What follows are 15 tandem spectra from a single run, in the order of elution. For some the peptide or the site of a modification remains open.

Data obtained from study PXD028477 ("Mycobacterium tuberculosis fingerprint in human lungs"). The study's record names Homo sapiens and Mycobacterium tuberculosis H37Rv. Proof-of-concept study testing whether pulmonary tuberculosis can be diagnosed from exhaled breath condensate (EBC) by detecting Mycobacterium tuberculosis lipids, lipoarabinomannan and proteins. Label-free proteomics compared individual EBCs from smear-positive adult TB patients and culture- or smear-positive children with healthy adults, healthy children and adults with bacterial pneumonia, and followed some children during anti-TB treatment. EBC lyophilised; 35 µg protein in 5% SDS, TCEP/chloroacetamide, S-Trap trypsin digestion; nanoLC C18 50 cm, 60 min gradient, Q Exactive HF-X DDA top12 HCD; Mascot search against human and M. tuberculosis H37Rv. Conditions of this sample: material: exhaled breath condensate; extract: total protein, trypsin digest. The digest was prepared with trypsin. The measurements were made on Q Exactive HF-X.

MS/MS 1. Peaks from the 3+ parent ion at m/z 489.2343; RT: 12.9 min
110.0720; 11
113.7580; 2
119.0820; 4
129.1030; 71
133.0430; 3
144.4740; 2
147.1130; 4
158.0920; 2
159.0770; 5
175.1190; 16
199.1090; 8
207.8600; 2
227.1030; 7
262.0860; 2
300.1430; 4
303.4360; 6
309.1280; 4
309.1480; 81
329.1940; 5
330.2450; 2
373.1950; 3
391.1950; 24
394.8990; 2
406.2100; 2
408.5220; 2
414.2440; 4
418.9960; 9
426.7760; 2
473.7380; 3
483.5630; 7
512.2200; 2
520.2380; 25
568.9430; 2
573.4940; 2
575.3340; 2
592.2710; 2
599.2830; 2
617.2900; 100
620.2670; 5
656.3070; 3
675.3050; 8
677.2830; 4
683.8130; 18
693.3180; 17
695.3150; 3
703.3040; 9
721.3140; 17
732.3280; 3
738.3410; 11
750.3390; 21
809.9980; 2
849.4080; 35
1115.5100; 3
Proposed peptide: VGTRCCTKPESER, 99%
Elemental formula: C57H100N20O21S2
Theoretical neutral mass: 1464.6813 Da
Assigned peaks:
a2	129.1030
y1-NH3	158.0920
internal GT	159.0770
y1	175.1190
internal PE-CO	199.1090
internal PE	227.1030
y5-H2O(2+)	300.1430
y5(2+)	309.1480
y6(2+)	373.1950
y3	391.1950
b4	414.2440
b9(2+)	473.7380
p-NH3(3+)	483.5630
y4	520.2380
a6	592.2710
y5-H2O	599.2830
y5	617.2900
b6	620.2670
y12-NH3(2+)	675.3050
y12(2+)	683.8130
a7	693.3180
b7-H2O	703.3040
b7	721.3140
b8	849.4080

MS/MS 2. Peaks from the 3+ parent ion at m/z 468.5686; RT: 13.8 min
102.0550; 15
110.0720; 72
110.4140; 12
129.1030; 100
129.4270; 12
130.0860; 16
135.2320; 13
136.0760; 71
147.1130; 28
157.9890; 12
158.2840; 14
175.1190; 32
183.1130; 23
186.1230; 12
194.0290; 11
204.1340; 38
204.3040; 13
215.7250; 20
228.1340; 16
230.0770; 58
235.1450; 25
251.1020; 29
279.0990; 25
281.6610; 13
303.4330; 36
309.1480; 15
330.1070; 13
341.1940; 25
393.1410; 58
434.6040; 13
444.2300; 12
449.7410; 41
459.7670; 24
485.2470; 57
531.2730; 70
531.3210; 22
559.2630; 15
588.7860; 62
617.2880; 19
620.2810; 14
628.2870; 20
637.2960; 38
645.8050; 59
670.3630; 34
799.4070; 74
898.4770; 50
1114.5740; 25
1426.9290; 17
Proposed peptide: INDYVEK[+57.0215]GSHGK, 75% or another sequence or form, 25%
Assigned peaks:
imm. E	102.0550
imm. H	110.0720
y1-H2O	129.1030
y1-NH3	130.0860
imm. Y	136.0760
y1	147.1130
y2-H2O	186.1230
y2	204.1340
b2	228.1340
internal ND	230.0770
internal DY-CO	251.1020
internal DY	279.0990
y3	341.1940
internal NDY	393.1410
y8(2+)	449.7410
y5	485.2470
y9(2+)	531.2730
y10(2+)	588.7860
y11-NH3(2+)	637.2960
y11(2+)	645.8050
y6	670.3630
y7	799.4070
y8	898.4770

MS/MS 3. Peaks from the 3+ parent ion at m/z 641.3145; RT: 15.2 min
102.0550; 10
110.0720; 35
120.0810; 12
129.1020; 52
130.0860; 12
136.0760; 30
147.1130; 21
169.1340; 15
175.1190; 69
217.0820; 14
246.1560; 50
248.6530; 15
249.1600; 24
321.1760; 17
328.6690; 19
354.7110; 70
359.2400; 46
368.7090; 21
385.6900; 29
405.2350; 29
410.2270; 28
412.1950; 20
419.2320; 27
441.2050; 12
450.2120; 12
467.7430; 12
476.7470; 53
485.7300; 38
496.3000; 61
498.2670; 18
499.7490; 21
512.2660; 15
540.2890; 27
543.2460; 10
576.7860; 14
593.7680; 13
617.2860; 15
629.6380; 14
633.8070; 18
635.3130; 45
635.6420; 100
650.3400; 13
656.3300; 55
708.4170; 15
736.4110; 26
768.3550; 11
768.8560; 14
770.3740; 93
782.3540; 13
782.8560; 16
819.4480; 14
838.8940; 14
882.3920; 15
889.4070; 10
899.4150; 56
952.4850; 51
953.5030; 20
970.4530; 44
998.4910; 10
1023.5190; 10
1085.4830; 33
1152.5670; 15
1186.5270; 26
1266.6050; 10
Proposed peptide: D[-18.0106]GTRKPVTDAENC[+57.0215]HLAR, 55% or DGT[-18.0106]RKPVTDAENC[+57.0215]HLAR, 30% or another sequence or form, 15%
Assigned peaks under the best match:
imm. E	102.0550
imm. H	110.0720
y1	175.1190
internal TD	217.0820
y2	246.1560
y4(2+)	248.6530
y5(2+)	328.6690
y3	359.2400
b7(2+)	368.7090
y6(2+)	385.6900
b8-H2O(2+)	410.2270
b4	412.1950
b8(2+)	419.2320
y7-H2O(2+)	441.2050
y7(2+)	450.2120
b9-H2O(2+)	467.7430
b9(2+)	476.7470
y8(2+)	485.7300
y4	496.3000
b10(2+)	512.2660
b5	540.2890
y9(2+)	543.2460
b11(2+)	576.7860
y10(2+)	593.7680
b12(2+)	633.8070
p-H2O(3+)	635.3130
p-NH3(3+)	635.6420
y5	656.3300
a7	708.4170
b7	736.4110
y6	770.3740
b14(2+)	782.3540
b14(2+) iso1	782.8560
b8-H2O	819.4480
b15(2+)	838.8940
y7-NH3	882.3920
y7	899.4150
b9	952.4850
y8	970.4530
b10	1023.5190
y9	1085.4830
b11	1152.5670
y10	1186.5270
b12	1266.6050

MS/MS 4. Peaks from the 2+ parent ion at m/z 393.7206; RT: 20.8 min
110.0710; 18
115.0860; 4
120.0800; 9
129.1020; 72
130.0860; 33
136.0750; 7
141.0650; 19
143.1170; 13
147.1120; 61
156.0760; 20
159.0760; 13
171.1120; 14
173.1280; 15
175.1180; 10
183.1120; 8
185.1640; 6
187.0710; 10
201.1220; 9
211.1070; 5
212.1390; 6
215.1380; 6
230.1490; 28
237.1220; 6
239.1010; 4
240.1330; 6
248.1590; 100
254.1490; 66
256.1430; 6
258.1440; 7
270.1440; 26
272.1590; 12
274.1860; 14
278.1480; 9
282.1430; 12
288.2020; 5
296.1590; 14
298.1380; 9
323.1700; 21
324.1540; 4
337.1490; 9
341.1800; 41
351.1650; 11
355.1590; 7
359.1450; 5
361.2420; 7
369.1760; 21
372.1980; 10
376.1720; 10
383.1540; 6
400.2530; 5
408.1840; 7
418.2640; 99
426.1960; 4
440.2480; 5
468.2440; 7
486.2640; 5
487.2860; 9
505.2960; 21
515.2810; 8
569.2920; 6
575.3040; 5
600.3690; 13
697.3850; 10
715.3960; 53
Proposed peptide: AD[-18.0106]LSGITK, 50% or ADLS[-18.0106]GITK, 10% or another sequence or form, 40%
Assigned peaks under the best match:
y1-H2O	129.1020
y1-NH3	130.0860
a2	141.0650
internal GI-CO	143.1170
y1	147.1120
internal GI	171.1120
internal D[-18.0106]L-CO	183.1120
y4-NH3(2+)	201.1220
internal D[-18.0106]L	211.1070
internal IT	215.1380
y2-H2O	230.1490
internal LSG-H2O	240.1330
y2	248.1590
a3	254.1490
internal LSG	258.1440
internal GIT	272.1590
b3	282.1430
internal D[-18.0106]LS	298.1380
a4	341.1800
b4-H2O	351.1650
internal D[-18.0106]LSG	355.1590
y3	361.2420
b4	369.1760
y4-H2O	400.2530
b5-H2O	408.1840
y4	418.2640
b5	426.1960
y5-H2O	487.2860
y5	505.2960
y6-H2O	600.3690
y7-H2O	697.3850
y7	715.3960

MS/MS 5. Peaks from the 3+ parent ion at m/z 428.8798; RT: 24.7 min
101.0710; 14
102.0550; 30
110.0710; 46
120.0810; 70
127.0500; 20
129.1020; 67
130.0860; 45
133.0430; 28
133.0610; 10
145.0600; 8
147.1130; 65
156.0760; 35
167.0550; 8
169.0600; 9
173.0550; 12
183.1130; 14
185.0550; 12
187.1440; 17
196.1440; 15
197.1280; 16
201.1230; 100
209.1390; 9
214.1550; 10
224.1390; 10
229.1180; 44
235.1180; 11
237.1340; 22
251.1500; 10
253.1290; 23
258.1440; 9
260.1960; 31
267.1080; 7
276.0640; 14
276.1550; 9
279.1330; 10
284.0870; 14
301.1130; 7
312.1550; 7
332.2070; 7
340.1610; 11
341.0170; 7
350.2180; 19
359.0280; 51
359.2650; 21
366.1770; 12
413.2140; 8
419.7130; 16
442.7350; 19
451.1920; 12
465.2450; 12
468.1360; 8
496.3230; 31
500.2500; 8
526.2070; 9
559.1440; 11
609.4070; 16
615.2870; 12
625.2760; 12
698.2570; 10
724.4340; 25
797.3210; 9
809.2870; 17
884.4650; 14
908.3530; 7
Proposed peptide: VEGDC[+57.0215]DIHVLK, 99%
Elemental formula: C54H89N15O19S
Theoretical neutral mass: 1283.6180 Da
Assigned peaks:
imm. E	102.0550
imm. H	110.0710
y1-H2O	129.1020
y1-NH3	130.0860
imm. C(cam)	133.0430
y1	147.1130
a2	201.1230
b2	229.1180
a3	258.1440
y2	260.1960
internal IHV	350.2180
y3	359.2650
internal DIH	366.1770
y7(2+)	442.7350
internal DIHV	465.2450
y4	496.3230
y8(2+)	500.2500
internal C[+57.0215]DIH	526.2070
y5	609.4070
y6	724.4340
y7	884.4650
b8-H2O	908.3530

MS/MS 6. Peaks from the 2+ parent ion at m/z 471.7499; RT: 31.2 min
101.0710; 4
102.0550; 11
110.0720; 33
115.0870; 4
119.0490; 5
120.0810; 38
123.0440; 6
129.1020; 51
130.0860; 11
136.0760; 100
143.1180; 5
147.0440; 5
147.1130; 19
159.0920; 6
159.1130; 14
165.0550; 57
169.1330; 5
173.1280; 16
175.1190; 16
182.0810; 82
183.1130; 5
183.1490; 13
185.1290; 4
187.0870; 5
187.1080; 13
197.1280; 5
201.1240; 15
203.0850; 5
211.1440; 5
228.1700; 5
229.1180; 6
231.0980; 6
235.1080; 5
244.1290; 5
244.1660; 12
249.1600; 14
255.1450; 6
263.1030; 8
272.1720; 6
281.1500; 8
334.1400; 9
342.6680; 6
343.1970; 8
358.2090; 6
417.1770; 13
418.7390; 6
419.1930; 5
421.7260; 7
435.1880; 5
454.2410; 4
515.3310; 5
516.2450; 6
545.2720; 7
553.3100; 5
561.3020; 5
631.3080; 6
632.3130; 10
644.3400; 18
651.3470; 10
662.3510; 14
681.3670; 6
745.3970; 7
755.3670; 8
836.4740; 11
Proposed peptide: VKDFATVY, 98%
Elemental formula: C45H67N9O13
Theoretical neutral mass: 941.4858 Da
Assigned peaks:
imm. F	120.0810
imm. Y	136.0760
y1	182.0810
b2-NH3	211.1440
b2	228.1700
y2	281.1500
internal DFA	334.1400
b3	343.1970
internal DFAT	435.1880
b5	561.3020
b6-H2O	644.3400
b6	662.3510

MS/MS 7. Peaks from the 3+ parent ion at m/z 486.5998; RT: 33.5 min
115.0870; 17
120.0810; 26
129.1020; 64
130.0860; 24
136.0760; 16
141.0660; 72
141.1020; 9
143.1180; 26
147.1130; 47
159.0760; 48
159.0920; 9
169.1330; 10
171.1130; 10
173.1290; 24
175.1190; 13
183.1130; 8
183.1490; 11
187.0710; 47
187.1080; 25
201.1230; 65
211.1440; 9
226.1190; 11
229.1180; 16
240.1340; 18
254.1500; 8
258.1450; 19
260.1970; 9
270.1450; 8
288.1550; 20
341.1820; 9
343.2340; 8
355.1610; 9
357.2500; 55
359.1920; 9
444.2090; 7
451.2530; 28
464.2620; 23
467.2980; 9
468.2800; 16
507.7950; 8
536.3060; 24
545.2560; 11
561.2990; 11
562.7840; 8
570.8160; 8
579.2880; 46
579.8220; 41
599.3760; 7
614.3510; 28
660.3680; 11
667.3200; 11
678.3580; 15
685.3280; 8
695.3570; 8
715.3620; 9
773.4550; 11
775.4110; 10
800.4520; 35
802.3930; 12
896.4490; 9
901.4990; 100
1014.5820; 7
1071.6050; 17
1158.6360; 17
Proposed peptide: ADLSGITK[+58.0055]EQPLK, 75% or another sequence or form, 25%
Assigned peaks:
y1-H2O	129.1020
y1-NH3	130.0860
internal GI-CO	143.1180
y1	147.1130
a2	159.0760
internal GI	171.1130
internal LS-CO	173.1290
internal LS-H2O	183.1130
internal PL-CO	183.1490
b2	187.0710
internal LS	201.1230
internal PL	211.1440
internal QP	226.1190
internal DL	229.1180
internal LSG-H2O	240.1340
internal LSG	258.1450
y2	260.1970
internal TK[+58.0055]-H2O	270.1450
internal TK[+58.0055]	288.1550
internal EQP	355.1610
y3	357.2500
internal SGIT	359.1920
b5	444.2090
y7(2+)	451.2530
y4-H2O	467.2980
y4-NH3	468.2800
y8(2+)	507.7950
y9(2+)	536.3060
internal TK[+58.0055]EQ	545.2560
y10-H2O(2+)	570.8160
y10(2+)	579.8220
y5	614.3510
y6	800.4520
y7	901.4990
y8	1014.5820
y9	1071.6050
y10	1158.6360

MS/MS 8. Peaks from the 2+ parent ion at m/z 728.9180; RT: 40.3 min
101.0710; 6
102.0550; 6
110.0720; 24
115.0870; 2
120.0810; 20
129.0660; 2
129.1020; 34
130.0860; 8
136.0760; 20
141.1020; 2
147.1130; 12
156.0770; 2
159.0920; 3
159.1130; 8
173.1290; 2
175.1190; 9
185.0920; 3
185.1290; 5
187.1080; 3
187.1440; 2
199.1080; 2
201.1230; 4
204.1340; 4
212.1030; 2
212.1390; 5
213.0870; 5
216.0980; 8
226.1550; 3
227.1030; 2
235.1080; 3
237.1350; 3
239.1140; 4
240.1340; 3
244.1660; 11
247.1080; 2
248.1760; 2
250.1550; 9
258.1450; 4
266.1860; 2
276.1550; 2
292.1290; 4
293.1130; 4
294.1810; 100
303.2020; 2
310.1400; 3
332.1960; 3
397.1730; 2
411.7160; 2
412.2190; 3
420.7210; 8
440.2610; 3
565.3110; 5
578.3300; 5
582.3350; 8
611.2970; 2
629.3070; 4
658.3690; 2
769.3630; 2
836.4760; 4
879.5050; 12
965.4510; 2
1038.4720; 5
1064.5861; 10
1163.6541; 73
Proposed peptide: none found

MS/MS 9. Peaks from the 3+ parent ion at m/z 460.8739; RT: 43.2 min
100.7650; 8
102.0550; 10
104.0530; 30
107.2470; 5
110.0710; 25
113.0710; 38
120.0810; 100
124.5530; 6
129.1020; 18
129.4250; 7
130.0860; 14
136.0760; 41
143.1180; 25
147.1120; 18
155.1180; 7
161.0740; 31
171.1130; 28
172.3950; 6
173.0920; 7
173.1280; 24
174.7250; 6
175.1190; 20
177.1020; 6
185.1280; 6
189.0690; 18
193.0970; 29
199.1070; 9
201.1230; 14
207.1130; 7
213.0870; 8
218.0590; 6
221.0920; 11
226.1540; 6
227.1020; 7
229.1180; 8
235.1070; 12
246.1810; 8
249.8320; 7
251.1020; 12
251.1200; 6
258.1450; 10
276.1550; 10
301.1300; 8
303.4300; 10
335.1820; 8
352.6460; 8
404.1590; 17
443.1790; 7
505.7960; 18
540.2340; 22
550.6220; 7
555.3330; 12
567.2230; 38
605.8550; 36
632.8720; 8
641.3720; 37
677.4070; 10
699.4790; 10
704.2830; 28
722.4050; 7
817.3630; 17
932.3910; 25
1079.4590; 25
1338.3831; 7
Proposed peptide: LGMFDLHYC[+57.0215]D[-18.0106]K, 90%
Elemental formula: C62H89N15O17S2
Theoretical neutral mass: 1379.6002 Da
Assigned peaks:
imm. M	104.0530
imm. H	110.0710
imm. F	120.0810
y1-H2O	129.1020
y1-NH3	130.0860
imm. Y	136.0760
a2	143.1180
y1	147.1120
internal GM-CO	161.0740
b2	171.1130
internal GM	189.0690
internal DL-CO	201.1230
y2-NH3	227.1020
internal DL	229.1180
internal HY	301.1300
y5(2+)	352.6460
y3	404.1590
y8(2+)	540.2340
y4	567.2230
y5	704.2830
y6	817.3630
y7	932.3910
y8	1079.4590

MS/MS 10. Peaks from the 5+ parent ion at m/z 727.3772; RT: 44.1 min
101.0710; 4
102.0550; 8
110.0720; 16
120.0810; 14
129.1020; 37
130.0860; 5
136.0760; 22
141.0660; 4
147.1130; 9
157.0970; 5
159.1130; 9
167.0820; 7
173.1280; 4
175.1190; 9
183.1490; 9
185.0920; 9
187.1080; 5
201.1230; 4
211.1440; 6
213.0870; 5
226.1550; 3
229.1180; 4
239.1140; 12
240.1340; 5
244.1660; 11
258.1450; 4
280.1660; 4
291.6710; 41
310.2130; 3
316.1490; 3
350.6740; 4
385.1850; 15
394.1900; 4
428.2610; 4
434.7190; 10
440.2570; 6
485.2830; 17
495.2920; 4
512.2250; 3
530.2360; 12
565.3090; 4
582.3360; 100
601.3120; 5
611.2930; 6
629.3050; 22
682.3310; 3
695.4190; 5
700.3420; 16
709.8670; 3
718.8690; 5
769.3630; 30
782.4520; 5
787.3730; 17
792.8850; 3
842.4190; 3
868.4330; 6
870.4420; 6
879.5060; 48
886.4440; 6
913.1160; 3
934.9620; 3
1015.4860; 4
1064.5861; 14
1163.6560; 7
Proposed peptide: HTFSGVASVESSSGEAFHVGK[+57.0215]TPIVGQPSIPGGPVR, 20% or HTFSGVASVESSSGEAFH[+57.0215]VGKTPIVGQPSIPGGPVR, 15% or another sequence or form, 65%
Assigned peaks under the best match:
imm. Q	101.0710
imm. E	102.0550
imm. H	110.0720
imm. F	120.0810
internal GV-CO	129.1020
internal GV	157.0970
internal SV-CO	159.1130
internal PS-H2O	167.0820
internal SI-CO	173.1280
y1	175.1190
internal PI-CO	183.1490
internal PS	185.0920
internal SV	187.1080
internal SI	201.1230
internal PI	211.1440
internal VE	229.1180
b2	239.1140
internal VAS-H2O	240.1340
internal VAS	258.1450
y6(2+)	291.6710
internal PIV	310.2130
internal SVE	316.1490
b7(2+)	350.6740
b8-H2O(2+)	385.1850
b8(2+)	394.1900
y4	428.2610
b9-H2O(2+)	434.7190
y9(2+)	440.2570
y5	485.2830
internal PIVGQ	495.2920
b5-H2O	512.2250
b5	530.2360
y6-NH3	565.3090
y6	582.3360
a6	601.3120
b6-H2O	611.2930
b6	629.3050
b7-H2O	682.3310
y7	695.4190
b7	700.3420
b8-H2O	769.3630
y8	782.4520
b8	787.3730
b9-H2O	868.4330
y9	879.5060
b9	886.4440
b10	1015.4860
y11	1064.5861
y12	1163.6560

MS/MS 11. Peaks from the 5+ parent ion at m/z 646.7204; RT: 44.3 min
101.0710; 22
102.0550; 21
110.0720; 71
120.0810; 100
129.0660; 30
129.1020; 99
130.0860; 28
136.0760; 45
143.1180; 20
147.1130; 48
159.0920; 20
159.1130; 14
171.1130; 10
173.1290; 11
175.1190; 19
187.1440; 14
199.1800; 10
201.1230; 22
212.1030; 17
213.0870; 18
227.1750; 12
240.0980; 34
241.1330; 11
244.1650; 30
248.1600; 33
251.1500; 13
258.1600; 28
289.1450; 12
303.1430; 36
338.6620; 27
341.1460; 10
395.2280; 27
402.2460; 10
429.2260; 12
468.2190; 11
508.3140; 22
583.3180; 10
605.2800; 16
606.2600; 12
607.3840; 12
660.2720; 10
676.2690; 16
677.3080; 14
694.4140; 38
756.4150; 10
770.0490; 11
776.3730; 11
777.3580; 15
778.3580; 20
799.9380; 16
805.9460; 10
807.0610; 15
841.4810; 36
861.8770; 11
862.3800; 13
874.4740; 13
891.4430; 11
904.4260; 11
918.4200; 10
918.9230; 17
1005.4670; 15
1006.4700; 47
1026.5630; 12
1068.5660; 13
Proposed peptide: QQTQHAVEGDC[+57.0215]DIHVLKQ[+0.9840]DGQFSVLFTK, 65% or QQTQHAVEGDC[+57.0215]DIHVLKQDGQFSVLFTK as its M+1 isotope, 20% or another sequence or form, 15%
Assigned peaks under the best match:
a1	101.0710
imm. E	102.0550
imm. H	110.0720
imm. F	120.0810
y1-H2O	129.1020
y1-NH3	130.0860
internal AV-CO	143.1180
y1	147.1130
internal AV	171.1130
b2-NH3	240.0980
y2	248.1600
internal IH	251.1500
b5-H2O(2+)	303.1430
b6-H2O(2+)	338.6620
b3-NH3	341.1460
y3	395.2280
b4-H2O	468.2190
y4	508.3140
y15(3+)	583.3180
b5-H2O	605.2800
b5-NH3	606.2600
y5	607.3840
b12-H2O(2+)	676.2690
b6-NH3	677.3080
y6	694.4140
y13(2+)	756.4150
y20(3+)	770.0490
b7-NH3	776.3730
y14(2+)	805.9460
y7	841.4810
y15(2+)	874.4740
b8-H2O	904.4260
y9	1026.5630

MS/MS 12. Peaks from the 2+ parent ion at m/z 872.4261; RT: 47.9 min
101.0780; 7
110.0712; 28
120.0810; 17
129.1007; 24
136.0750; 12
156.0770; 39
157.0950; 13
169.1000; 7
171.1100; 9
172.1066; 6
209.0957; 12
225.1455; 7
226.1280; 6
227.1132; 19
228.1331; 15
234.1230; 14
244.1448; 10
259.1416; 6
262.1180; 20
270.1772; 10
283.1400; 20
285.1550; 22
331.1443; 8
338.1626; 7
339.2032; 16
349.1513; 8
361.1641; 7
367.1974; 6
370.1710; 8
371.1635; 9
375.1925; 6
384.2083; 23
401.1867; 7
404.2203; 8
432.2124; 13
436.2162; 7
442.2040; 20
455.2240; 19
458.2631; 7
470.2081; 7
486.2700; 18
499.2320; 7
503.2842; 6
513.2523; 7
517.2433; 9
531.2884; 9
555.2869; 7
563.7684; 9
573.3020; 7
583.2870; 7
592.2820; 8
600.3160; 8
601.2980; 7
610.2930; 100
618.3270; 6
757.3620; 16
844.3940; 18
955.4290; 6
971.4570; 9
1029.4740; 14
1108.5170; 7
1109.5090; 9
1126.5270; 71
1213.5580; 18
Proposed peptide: VGLNFSPGQSFPASQAH, 99%
Elemental formula: C78H114N22O24
Theoretical neutral mass: 1742.8376 Da
Assigned peaks:
imm. H	110.0712
imm. F	120.0810
a2	129.1007
y1	156.0770
b2	157.0950
y2	227.1132
internal LN	228.1331
internal NF-CO	234.1230
internal NF	262.1180
b3	270.1772
internal PGQ	283.1400
internal GLN	285.1550
internal NFS	349.1513
b4-NH3	367.1974
internal SPGQ	370.1710
y4	442.2040
internal PASQA	455.2240
internal PGQSF	517.2433
b5	531.2884
y11(2+)	563.7684
y6-H2O	592.2820
b6-H2O	600.3160
b6-NH3	601.2980
y6	610.2930
b6	618.3270
y7	757.3620
y8	844.3940
y9-NH3	955.4290
y10	1029.4740
y11-H2O	1108.5170
y11-NH3	1109.5090
y11	1126.5270
y12	1213.5580

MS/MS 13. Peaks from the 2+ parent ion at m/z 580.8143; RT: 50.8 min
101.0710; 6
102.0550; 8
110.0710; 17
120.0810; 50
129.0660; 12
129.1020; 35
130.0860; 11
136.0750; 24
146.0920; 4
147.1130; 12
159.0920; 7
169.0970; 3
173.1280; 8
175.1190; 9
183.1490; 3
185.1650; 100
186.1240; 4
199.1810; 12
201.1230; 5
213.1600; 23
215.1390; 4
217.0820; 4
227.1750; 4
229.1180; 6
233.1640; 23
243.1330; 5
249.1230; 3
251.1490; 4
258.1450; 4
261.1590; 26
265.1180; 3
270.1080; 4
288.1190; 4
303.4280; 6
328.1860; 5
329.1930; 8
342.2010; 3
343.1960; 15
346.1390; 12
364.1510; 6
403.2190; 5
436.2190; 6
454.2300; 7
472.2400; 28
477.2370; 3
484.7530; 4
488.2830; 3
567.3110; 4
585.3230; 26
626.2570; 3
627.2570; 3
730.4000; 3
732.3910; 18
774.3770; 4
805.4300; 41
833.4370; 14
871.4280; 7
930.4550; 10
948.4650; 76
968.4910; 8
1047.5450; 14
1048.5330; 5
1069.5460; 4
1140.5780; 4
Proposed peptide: LVDTFLED[-18.0106]VK, 85% or another sequence or form, 15%
Elemental formula: C54H85N11O17
Theoretical neutral mass: 1159.6125 Da
Assigned peaks:
imm. E	102.0550
imm. F	120.0810
y1-H2O	129.1020
y1-NH3	130.0860
y1	147.1130
a2	185.1650
b2	213.1600
internal LE-CO	215.1390
internal DT	217.0820
internal FL-CO	233.1640
internal LE	243.1330
internal TF	249.1230
internal FL	261.1590
b3	328.1860
y3	343.1960
internal DTF-H2O	346.1390
internal DTF	364.1510
y4-H2O	454.2300
y4	472.2400
internal DTFL	477.2370
y5-H2O	567.3110
y5	585.3230
y6	732.3910
y7	833.4370
y8-H2O	930.4550
y8	948.4650
y9	1047.5450

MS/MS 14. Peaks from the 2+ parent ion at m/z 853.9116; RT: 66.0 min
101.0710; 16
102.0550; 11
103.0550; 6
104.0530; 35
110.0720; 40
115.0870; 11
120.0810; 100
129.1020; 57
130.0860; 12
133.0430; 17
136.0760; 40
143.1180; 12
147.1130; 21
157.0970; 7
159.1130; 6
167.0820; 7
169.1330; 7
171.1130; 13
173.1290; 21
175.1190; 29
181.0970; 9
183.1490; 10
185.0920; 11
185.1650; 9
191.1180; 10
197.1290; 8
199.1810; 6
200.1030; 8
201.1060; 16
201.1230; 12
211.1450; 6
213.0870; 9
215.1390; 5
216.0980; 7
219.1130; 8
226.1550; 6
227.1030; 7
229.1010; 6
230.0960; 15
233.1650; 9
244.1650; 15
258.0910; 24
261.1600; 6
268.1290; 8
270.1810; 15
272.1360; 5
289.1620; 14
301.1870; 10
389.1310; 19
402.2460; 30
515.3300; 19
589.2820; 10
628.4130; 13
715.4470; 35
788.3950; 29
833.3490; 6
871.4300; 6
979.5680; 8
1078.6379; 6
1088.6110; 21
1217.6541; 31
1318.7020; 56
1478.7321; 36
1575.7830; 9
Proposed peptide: MPC[+57.0215]TED[-18.0106]YLSLILNR, 85% or another sequence or form, 15%
Elemental formula: C74H119N19O23S2
Theoretical neutral mass: 1705.8168 Da
Assigned peaks:
imm. E	102.0550
imm. M	104.0530
imm. C(cam)	133.0430
imm. Y	136.0760
internal LS-CO	173.1290
y1	175.1190
a2	201.1060
internal LS	201.1230
b2	229.1010
internal PC[+57.0215]-CO	230.0960
internal PC[+57.0215]	258.0910
y2-NH3	272.1360
y2	289.1620
b3	389.1310
y3	402.2460
y4	515.3300
y5	628.4130
y6	715.4470
y13(2+)	788.3950
y9	1088.6110
y10	1217.6541
y11	1318.7020
y12	1478.7321
y13	1575.7830

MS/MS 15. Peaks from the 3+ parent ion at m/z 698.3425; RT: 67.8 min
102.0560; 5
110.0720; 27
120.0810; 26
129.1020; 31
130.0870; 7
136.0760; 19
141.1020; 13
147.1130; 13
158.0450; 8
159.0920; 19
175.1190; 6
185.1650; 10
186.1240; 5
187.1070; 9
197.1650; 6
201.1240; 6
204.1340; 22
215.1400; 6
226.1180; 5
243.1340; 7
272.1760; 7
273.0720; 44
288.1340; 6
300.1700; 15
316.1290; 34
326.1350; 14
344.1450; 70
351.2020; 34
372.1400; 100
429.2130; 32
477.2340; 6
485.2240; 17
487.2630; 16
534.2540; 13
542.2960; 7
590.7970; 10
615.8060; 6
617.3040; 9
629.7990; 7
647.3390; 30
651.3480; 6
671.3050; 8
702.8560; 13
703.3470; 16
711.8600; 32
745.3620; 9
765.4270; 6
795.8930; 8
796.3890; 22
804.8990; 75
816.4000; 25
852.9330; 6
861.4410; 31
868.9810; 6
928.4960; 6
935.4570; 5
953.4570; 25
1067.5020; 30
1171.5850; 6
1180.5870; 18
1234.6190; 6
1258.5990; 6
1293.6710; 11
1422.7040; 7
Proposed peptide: [+27.9949]-EDVIWELLNHAQEHFGK, 90%
Elemental formula: C95H137N25O29
Theoretical neutral mass: 2092.0014 Da
Assigned peaks:
imm. E	102.0560
imm. H	110.0720
imm. F	120.0810
y1-H2O	129.1020
y1-NH3	130.0870
y1	147.1130
b1	158.0450
imm. W	159.0920
y2-H2O	186.1240
y2-NH3	187.1070
y2	204.1340
internal EL-CO	215.1400
internal EL	243.1340
internal IW-CO	272.1760
b2	273.0720
internal WE-CO	288.1340
internal IW	300.1700
internal WE	316.1290
a3	344.1450
y3	351.2020
b3	372.1400
internal IWE	429.2130
y8(2+)	477.2340
b4	485.2240
y9(2+)	534.2540
internal IWEL	542.2960
y10(2+)	590.7970
y5	617.3040
y11(2+)	647.3390
b5	671.3050
y12-H2O(2+)	702.8560
y12-NH3(2+)	703.3470
y12(2+)	711.8600
y6	745.3620
y13-H2O(2+)	795.8930
y13-NH3(2+)	796.3890
y13(2+)	804.8990
y7	816.4000
y14-NH3(2+)	852.9330
y14(2+)	861.4410
y8-H2O	935.4570
y8	953.4570
y9	1067.5020
y10	1180.5870
y11	1293.6710
y12	1422.7040